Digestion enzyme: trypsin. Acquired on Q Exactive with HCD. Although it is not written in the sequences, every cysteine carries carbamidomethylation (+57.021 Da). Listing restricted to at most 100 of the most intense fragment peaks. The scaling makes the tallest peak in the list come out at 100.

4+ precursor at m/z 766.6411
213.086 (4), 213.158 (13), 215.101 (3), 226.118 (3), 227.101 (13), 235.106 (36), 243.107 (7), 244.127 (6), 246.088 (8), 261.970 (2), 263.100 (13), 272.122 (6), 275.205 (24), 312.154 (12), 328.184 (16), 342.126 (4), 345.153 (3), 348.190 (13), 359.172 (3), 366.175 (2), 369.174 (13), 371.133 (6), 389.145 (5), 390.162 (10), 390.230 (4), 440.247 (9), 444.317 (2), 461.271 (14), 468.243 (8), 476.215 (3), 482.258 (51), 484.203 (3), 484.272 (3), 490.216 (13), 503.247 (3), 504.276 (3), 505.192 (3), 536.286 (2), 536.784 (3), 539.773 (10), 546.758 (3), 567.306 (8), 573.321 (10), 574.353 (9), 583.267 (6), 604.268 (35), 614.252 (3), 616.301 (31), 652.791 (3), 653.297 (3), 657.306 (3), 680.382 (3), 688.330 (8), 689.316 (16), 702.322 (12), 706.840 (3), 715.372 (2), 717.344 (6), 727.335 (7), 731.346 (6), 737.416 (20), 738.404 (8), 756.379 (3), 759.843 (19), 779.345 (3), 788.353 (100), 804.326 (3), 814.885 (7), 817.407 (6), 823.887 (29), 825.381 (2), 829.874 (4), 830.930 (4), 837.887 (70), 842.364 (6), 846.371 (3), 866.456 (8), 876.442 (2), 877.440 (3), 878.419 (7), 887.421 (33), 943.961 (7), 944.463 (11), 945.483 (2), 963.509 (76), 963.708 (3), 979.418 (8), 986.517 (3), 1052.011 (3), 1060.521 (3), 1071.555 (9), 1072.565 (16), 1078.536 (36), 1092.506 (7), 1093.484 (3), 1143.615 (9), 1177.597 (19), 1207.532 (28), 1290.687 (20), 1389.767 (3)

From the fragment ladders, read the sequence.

The precursor at m/z 766.6411, charge 4+, has a neutral mass of 3062.535 Da.

Starting from water plus a proton (19.018), the y series reads from the C-terminus:
y2 275.205: +256.187 = maybe K + K
y3 390.230: +115.025 = D
y4 461.271: +71.041 = A
y5 574.353: +113.082 = L/I
y6 737.416: +163.063 = Y
y7 866.456: +129.040 = E
y8 963.509: +97.053 = P
y9 1078.536: +115.027 = D
y10 1177.597: +99.061 = V
y11 1290.687: +113.090 = L/I
y12 1389.767: +99.080 = V
Spacing between the final y ion and MH+: 1673.78 = unidentified residues

b series from the N-terminal end, starting value H+ (1.007):
b2 263.100: +262.093 = a gap that could be D + F, or M + M
b 614.252: +351.152 = unidentified residues
b 727.335: +113.083 = L/I
b 842.364: +115.029 = D
b 979.418: +137.054 = H
b 1092.506: +113.088 = L/I
b 1207.532: +115.026 = D

Across the two ladders, b 1207.532 to the complement of y 1389.767: 467.25 = unidentified residues

The steps fix (262.093 Da)(351.152 Da)LDHLD(467.25 Da)VLVDPEYLAD(256.187 Da), where a mass stands for residues that they leave open. L = Leu or Ile.

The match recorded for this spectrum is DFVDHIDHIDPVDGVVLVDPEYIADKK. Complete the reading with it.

262.093 Da is DF, whose residues add up to 262.095.
351.152 Da is VDH, whose residues add up to 351.154.
467.25 Da is PVDGV, whose residues add up to 467.238.
256.187 Da is KK, whose residues add up to 256.190.
The whole peptide comes to 3062.524 Da, against 3062.535 measured.

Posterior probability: 0.99
Peaks accounted for: 213.09 (internal-DP), 213.16 (internal-VL), 215.10 (internal-VD), 227.10 (internal-PE), 235.11 (a2), 244.13 (internal-DK), 263.10 (b2), 272.12 (internal-VDG), 275.21 (y2), 312.15 (internal-DPV), 328.18 (internal-LVD), 342.13 (internal-DPE), 348.19 (internal-YIA), 366.18 (internal-DHI), 369.17 (internal-PVDG), 390.16 (internal-PEY), 390.23 (y3), 461.27 (y4), 468.24 (internal-PVDGV), 482.26 (y8^2), 490.22 (b8^2), 503.25 (internal-PEYI), 505.19 (internal-DPEY), 539.77 (y9^2), 546.76 (b9^2), 574.35 (y5), 604.27 (b10^2), 614.25 (b5), 652.79 (b11^2), 653.30 (b11^2 M+1), 702.32 (b12^2), 727.34 (b6), 737.42 (y6), 759.84 (b13^2), 779.35 (b14-H2O^2), 788.35 (b14^2), 830.93 (y15^2), 837.89 (b15^2), 842.36 (b7), 866.46 (y7), 878.42 (b16-H2O^2), 887.42 (b16^2), 943.96 (b17^2), 944.46 (b17^2 M+1), 963.51 (y8), 979.42 (b8), 986.52 (y18^2), 1060.52 (y9-H2O), 1078.54 (y9), 1092.51 (b9), 1177.60 (y10), 1207.53 (b10), 1290.69 (y11), 1389.77 (y12)